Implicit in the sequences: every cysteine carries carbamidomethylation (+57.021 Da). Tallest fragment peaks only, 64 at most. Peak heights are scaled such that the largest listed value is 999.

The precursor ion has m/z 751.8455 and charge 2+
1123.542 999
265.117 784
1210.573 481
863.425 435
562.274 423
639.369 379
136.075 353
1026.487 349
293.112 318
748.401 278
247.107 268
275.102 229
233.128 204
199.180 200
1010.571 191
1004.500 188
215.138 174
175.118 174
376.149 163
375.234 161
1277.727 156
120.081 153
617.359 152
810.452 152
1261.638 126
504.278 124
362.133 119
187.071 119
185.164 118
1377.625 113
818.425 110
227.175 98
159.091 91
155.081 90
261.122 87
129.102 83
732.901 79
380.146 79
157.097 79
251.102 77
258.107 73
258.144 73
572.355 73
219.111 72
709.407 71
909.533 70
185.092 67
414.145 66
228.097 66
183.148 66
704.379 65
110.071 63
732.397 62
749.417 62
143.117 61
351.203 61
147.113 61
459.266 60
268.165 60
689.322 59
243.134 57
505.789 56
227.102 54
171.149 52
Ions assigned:
  136.08 Imm-Y
  157.10 SP-CO internal
  175.12 y1
  185.09 SP internal
  215.14 LE-CO internal
  233.13 PY-CO internal
  243.13 LE internal
  251.10 YS internal
  261.12 PY internal
  265.12 a2
  275.10 b2-H2O
  293.11 b2
  362.13 b3-H2O
  375.23 y3
  376.15 PYD internal
  380.15 b3
  504.28 y4
  562.27 y9²⁺
  617.36 y5
  748.40 y6
  863.43 y7
  1026.49 y8
  1123.54 y9
  1210.57 y10
Rank 1: [Acetyl]-SYSPYDMLESIR
Confidence: confident
Modifications: acetylation on the N-terminus | Chemical formula: C66H99N15O23S | Theoretical neutral mass: 1501.6759 Da | Precursor mass error: +0.4 ppm | Intensity explained: 61% | Backbone bonds with an ion: 9 of 11 | Observed mass: 1501.676 Da | Order taken from the database: S1-Y2, S10-I11

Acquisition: The sample was sourced from Homo sapiens. Sample details: material: cultured cells; medium: RPMI 1640 with 10% fetal calf serum. enzyme=trypsin. For these spectra the fragmentation method was HCD.